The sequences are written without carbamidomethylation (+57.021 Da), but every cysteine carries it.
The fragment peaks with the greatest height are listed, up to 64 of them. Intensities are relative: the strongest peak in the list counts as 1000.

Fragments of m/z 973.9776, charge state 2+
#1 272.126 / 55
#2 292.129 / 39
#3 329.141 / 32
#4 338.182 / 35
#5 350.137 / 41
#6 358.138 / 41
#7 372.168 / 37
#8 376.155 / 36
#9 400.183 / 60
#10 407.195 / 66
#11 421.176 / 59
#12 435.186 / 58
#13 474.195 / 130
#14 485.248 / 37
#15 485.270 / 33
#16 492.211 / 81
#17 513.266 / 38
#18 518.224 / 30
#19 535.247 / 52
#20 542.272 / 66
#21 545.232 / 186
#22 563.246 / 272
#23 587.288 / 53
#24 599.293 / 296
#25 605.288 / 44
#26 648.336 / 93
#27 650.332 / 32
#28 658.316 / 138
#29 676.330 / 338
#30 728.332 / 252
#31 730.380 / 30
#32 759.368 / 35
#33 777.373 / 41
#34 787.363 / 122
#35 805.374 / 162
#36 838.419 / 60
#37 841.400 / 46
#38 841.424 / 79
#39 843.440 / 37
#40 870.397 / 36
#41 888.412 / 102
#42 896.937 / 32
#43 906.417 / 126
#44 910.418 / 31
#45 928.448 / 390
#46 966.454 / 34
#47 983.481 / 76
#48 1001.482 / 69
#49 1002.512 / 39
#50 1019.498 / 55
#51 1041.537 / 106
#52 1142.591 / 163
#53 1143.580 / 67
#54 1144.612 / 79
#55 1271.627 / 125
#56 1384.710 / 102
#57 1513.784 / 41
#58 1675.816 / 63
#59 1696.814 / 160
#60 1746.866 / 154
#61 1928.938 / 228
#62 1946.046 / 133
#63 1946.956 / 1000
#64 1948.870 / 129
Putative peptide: EAAYGALETISLEGGFYR 0.99
Monoisotopic mass: 1945.9422 Da; Bonds covered: 15 of 17; From protein: Phosphoribosylamine--glycine ligase (purD, Q9ABD2); Species: Caulobacter vibrioides; Residues whose order the peaks leave open: E1-A2, Y17-R18
Explained peaks:
#1 272.126 / 55 "b3+"
#2 292.129 / 39 "internal-AYG"
#3 329.141 / 32 "unknown"
#4 338.182 / 35 "y2+"
#5 350.137 / 41 "unknown"
#6 358.138 / 41 "unknown"
#7 372.168 / 37 "unknown"
#8 376.155 / 36 "unknown"
#9 400.183 / 60 "unknown"
#10 407.195 / 66 "a4+"
#11 421.176 / 59 "unknown"
#12 435.186 / 58 "b4+"
#13 474.195 / 130 "b5-H2O+"
#14 485.248 / 37 "y3+"
#15 485.270 / 33 "unknown"
#16 492.211 / 81 "b5+"
#17 513.266 / 38 "unknown"
#18 518.224 / 30 "unknown"
#19 535.247 / 52 "a6+"
#20 542.272 / 66 "y4+"
#21 545.232 / 186 "b6-H2O+"
#22 563.246 / 272 "b6+"
#23 587.288 / 53 "unknown"
#24 599.293 / 296 "y5+"
#25 605.288 / 44 "unknown"
#26 648.336 / 93 "a7+"
#27 650.332 / 32 "unknown"
#28 658.316 / 138 "b7-H2O+"
#29 676.330 / 338 "b7+"
#30 728.332 / 252 "y6+"
#31 730.380 / 30 "unknown"
#32 759.368 / 35 "unknown"
#33 777.373 / 41 "a8+"
#34 787.363 / 122 "b8-H2O+"
#35 805.374 / 162 "b8+"
#36 838.419 / 60 "y15++"
#37 841.400 / 46 "unknown"
#38 841.424 / 79 "y7+"
#39 843.440 / 37 "unknown"
#40 870.397 / 36 "unknown"
#41 888.412 / 102 "b9-H2O+"
#42 896.937 / 32 "unknown"
#43 906.417 / 126 "b9+"
#44 910.418 / 31 "unknown"
#45 928.448 / 390 "y8+"
#46 966.454 / 34 "unknown"
#47 983.481 / 76 "unknown"
#48 1001.482 / 69 "b10-H2O+"
#49 1002.512 / 39 "unknown"
#50 1019.498 / 55 "b10+"
#51 1041.537 / 106 "y9+"
#52 1142.591 / 163 "y10+"
#53 1143.580 / 67 "unknown"
#54 1144.612 / 79 "unknown"
#55 1271.627 / 125 "y11+"
#56 1384.710 / 102 "y12+"
#57 1513.784 / 41 "unknown"
#58 1675.816 / 63 "y15+"
#59 1696.814 / 160 "unknown"
#60 1746.866 / 154 "y16+"
#61 1928.938 / 228 "unknown"
#62 1946.046 / 133 "unknown"
#63 1946.956 / 1000 "p+"
#64 1948.870 / 129 "unknown"

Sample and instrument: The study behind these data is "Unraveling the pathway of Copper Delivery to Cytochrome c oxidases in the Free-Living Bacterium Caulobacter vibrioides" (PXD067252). The sample was obtained from Caulobacter vibrioides NA1000. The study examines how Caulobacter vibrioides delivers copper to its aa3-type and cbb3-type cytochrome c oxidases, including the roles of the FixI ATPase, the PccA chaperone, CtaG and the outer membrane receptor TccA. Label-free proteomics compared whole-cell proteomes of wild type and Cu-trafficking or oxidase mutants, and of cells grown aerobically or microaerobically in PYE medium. Washed cell pellets lysed by pressure disruption with 0.01% SDS; FASP with DTT/iodoacetamide and overnight trypsin digestion; nanoElute C18 25 cm nano-LC coupled to timsTOF Pro, DDA-PASEF, Mascot search. Recorded for this sample: strain: NA1000; material: whole cells. Digestion enzyme: trypsin. Mass spectrometer used: timsTOF Pro.